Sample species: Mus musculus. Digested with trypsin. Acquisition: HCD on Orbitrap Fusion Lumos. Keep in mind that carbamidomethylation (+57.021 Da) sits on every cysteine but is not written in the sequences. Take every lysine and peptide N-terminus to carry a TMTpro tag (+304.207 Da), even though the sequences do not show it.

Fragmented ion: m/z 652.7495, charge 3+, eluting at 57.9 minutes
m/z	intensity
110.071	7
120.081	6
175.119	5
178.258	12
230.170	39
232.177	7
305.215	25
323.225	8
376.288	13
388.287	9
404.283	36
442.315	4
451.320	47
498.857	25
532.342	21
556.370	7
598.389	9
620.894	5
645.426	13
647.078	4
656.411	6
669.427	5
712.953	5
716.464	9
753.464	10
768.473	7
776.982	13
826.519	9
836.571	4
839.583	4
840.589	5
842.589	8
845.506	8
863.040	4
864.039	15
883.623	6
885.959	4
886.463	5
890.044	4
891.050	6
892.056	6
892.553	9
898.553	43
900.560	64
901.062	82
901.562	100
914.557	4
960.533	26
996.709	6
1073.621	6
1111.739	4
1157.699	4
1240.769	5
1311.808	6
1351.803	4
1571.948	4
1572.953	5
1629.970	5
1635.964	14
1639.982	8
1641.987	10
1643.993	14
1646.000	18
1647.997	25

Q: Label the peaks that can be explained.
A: y1+ = 451.320 | y2+ = 883.623 | y2++ = 442.315 | y3+ = 996.709 | y3++ = 498.857 | y4+ = 1111.739 | y4++ = 556.370 | y5+ = 1240.769 | y5++ = 620.894 | y6+ = 1311.808 | y6++ = 656.411 | y7++ = 712.953 | y8++ = 776.982 | b1+ = 404.283 | b2+ = 532.342 | b3+ = 645.426 | b4+ = 716.464 | b5+ = 845.506 | b6+ = 960.533 | b7+ = 1073.621 | b8++ = 753.464 | y8-NH3++ = 768.473 | a1+ = 376.288 | prec-NH3+++ = 647.078 | tag ion = 305.215

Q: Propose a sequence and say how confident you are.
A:
1. VQLAEDLKK [99%]